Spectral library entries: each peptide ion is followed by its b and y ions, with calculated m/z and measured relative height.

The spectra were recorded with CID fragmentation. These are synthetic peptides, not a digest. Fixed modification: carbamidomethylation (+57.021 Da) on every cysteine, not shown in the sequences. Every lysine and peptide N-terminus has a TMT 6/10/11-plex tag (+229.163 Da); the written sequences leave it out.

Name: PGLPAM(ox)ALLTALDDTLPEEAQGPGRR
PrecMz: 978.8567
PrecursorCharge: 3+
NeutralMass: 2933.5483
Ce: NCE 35
productMz: [371.21, 435.73, 497.33, 548.78, 655.84, 713.36, 1219.62, 1509.85, 1624.88]
intensity: [9, 9, 18, 9, 100, 82, 18, 18, 18]
ion: ["y7++", "y8++", "b3", "y10++", "y12++", "y13++", "y23++", "b13", "b14"]

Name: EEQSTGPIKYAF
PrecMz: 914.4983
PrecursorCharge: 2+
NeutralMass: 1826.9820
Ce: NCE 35
productMz: [359.21, 488.26, 616.31, 703.35, 714.91, 757.44, 796.44, 804.39, 831.96, 861.42, 870.53, 958.47, 967.58, 1024.60, 1071.55, 1125.65, 1212.68, 1340.74, 1469.78]
intensity: [10, 18, 17, 13, 91, 21, 91, 15, 100, 16, 3, 3, 18, 32, 19, 16, 20, 13, 11]
ion: ["b1", "b2", "b3", "b4", "b9++", "y4", "b10++", "b5", "b11++", "b6", "y5", "b7", "y6", "y7", "b8", "y8", "y9", "y10", "y11"]

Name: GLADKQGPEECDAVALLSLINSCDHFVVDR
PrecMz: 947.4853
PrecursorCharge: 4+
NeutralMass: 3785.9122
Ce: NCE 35
productMz: [290.15, 296.48, 386.71, 389.21, 400.28, 416.85, 471.31, 472.30, 488.28, 492.24, 524.24, 536.33, 558.95, 564.84, 567.75, 586.34, 596.64, 613.37, 620.32, 624.77, 635.35, 677.89, 681.32, 715.36, 737.86, 742.41, 768.71, 772.41, 781.38, 822.43, 837.92, 854.74, 879.94, 887.44, 894.46, 906.10, 915.46, 929.98, 964.99, 979.51, 1000.51, 1015.03, 1047.47, 1051.53, 1057.05, 1067.87, 1071.66, 1072.54, 1100.55, 1106.21, 1113.60, 1128.68, 1129.89, 1133.58, 1157.11, 1166.60, 1167.58, 1204.94, 1213.65, 1217.08, 1225.73, 1248.54, 1270.20, 1281.60, 1327.22, 1330.13, 1354.77, 1358.64, 1361.63, 1370.73, 1450.75, 1474.71, 1508.26, 1561.74, 1601.30, 1674.83]
intensity: [1, 2, 7, 5, 4, 1, 5, 17, 5, 1, 3, 24, 5, 13, 3, 24, 2, 4, 6, 8, 16, 16, 6, 4, 8, 27, 3, 26, 10, 9, 8, 7, 36, 15, 10, 12, 85, 14, 47, 4, 100, 9, 14, 25, 46, 53, 7, 2, 22, 29, 30, 6, 8, 53, 11, 16, 4, 56, 10, 3, 2, 34, 11, 2, 4, 3, 2, 5, 18, 4, 1, 3, 8, 9, 1, 2]
ion: ["y2", "y7+++", "y6++", "y3", "b2", "y10+++", "b3", "b5++", "y4", "y12+++", "y8++", "b6++", "y14+++", "b7++", "y9++", "b4", "y15+++", "b8++", "y16+++", "y10++", "y5", "b9++", "y11++", "y19+++", "y12++", "b10++", "y20+++", "y6", "y13++", "b11++", "y14++", "y22+++", "b12++", "y7", "y15++", "y24+++", "b13++", "y16++", "b14++", "y17++", "b15++", "y18++", "y8", "b25+++", "b16++", "y26+++", "b6", "y19++", "b26+++", "y27+++", "b17++", "b7", "y28+++", "b27+++", "b18++", "b28+++", "y29+++", "b29+++", "b19++", "y21++", "b8", "y10", "b20++", "y22++", "b21++", "y23++", "b9", "y24++", "y11", "b22++", "b23++", "y12", "b24++", "y13", "y26++", "y14"]

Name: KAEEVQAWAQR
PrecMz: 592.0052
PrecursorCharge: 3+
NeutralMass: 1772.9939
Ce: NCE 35
productMz: [175.12, 280.65, 294.22, 303.18, 316.17, 329.74, 374.21, 380.20, 394.26, 429.73, 458.78, 494.25, 508.31, 558.78, 560.29, 572.34, 587.43, 607.86, 631.33, 658.47, 700.90, 736.42, 759.39, 787.51, 800.45, 858.46, 916.55, 987.50, 1015.62, 1116.54, 1187.58, 1214.71]
intensity: [6, 8, 9, 3, 7, 8, 9, 16, 55, 1, 90, 14, 44, 17, 20, 95, 16, 100, 29, 2, 51, 54, 25, 4, 41, 25, 4, 16, 4, 4, 6, 3]
ion: ["y1", "y4++", "b1++", "y2", "y5++", "b2++", "y3", "y6++", "b3++", "y7++", "b4++", "y8++", "b5++", "y9++", "y4", "b6++", "b1", "b7++", "y5", "b2", "b8++", "b9++", "y6", "b3", "b10++", "y7", "b4", "y8", "b5", "y9", "y10", "b7"]

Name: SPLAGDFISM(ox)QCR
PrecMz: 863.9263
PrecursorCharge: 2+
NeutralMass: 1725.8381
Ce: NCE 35
productMz: [317.20, 335.15, 414.26, 463.21, 527.34, 598.38, 610.24, 655.40, 697.28, 705.83, 770.42, 810.36, 917.49, 957.43, 1030.58, 1072.46, 1117.61, 1129.48, 1200.51, 1264.64, 1313.60, 1392.70, 1410.65, 1552.73]
intensity: [31, 2, 2, 3, 15, 17, 3, 3, 11, 16, 100, 7, 8, 74, 18, 3, 5, 15, 11, 4, 1, 3, 28, 3]
ion: ["b1", "y2", "b2", "y3", "b3", "b4", "y4", "b5", "y5", "y12++", "b6", "y6", "b7", "y7", "b8", "y8", "b9", "y9", "y10", "b10", "y11", "b11", "y12", "b12"]

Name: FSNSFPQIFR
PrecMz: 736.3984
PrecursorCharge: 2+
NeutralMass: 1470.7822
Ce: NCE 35
productMz: [322.19, 377.24, 435.27, 464.27, 563.33, 578.31, 660.38, 665.35, 807.45, 812.41, 894.48, 909.47, 1008.53, 1037.53, 1095.56, 1150.61, 1297.68]
intensity: [5, 22, 5, 13, 2, 18, 46, 33, 21, 100, 23, 2, 24, 42, 69, 29, 26]
ion: ["y2", "b1", "y3", "b2", "y4", "b3", "y5", "b4", "y6", "b5", "y7", "b6", "y8", "b7", "y9", "b8", "b9"]